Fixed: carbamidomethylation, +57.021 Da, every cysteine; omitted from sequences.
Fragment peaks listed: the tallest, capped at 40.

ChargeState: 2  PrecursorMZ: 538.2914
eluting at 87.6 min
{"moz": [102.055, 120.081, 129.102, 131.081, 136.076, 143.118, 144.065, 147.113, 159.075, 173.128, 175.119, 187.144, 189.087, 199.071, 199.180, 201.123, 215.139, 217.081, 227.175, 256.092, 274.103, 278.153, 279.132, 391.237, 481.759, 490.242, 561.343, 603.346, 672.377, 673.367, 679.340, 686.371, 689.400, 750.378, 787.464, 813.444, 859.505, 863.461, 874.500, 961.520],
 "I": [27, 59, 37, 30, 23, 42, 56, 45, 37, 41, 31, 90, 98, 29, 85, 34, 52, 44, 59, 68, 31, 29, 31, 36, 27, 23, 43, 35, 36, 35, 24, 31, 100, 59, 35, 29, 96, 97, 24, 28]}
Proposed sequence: DTGIQAVLMK
How sure: near certain, 99%
Monoisotopic mass: 1074.5743 Da | Bonds covered: 7 of 9 | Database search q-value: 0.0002 | Neutral mass: 1074.568 Da | Order not shown by the fragments: D1-T2, A6-V7
Fragment ions: [(129.102, "y(1)-H2O"), (147.113, "y(1)"), (189.087, "a(2)"), (199.071, "b(2)-H2O"), (217.081, "b(2)"), (256.092, "b(3)-H2O"), (274.103, "b(3)"), (278.153, "y(2)"), (391.237, "y(3)"), (561.343, "y(5)"), (672.377, "y(6)-NH3"), (689.400, "y(6)"), (859.505, "y(8)")]

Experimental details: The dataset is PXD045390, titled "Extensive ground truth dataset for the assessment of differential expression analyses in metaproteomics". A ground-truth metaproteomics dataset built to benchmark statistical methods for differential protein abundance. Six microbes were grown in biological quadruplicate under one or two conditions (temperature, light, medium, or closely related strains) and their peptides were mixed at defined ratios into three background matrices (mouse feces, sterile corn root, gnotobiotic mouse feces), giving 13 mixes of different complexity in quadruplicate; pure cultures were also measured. Proteolytic enzyme: trypsin. Spectra were recorded on Orbitrap Exploris 480 using HCD fragmentation.